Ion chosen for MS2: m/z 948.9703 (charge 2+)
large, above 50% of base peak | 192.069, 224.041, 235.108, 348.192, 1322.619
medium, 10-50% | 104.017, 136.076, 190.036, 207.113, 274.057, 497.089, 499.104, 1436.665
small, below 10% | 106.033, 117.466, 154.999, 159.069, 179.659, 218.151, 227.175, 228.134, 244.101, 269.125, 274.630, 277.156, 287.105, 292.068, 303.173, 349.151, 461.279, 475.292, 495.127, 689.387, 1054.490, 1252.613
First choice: AYIINPGNSYDDVASVAK - 90%
Modified residues: none; Mass error: -0.2 ppm; Explained intensity: 50%; Cleavages seen: 8 of 17; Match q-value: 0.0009; Protein match: DNA polymerase I (polA, O34996); Protein's organism: Bacillus subtilis; Observed mass: 1895.926 Da; Residues whose order the peaks leave open: A1-Y2, P6-N8, S9-D11, D12-V13, A14-V16, A17-K18
Explained peaks:
y2 218.151
y5 475.292
y7 689.387
y10 1054.490
y13 1322.619
y14 1436.665
b2 235.108
b3 348.192
b4 461.279
a2 207.113
internal II 227.175
internal IN 228.134
internal NPG 269.125
internal YI 277.156
Y immonium 136.076

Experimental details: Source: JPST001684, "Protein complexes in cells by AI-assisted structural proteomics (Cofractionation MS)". Species: Bacillus subtilis subsp. subtilis str. 168. Experimental condition: strain: 168. The digest was prepared with trypsin. Instrument for these spectra: Q Exactive.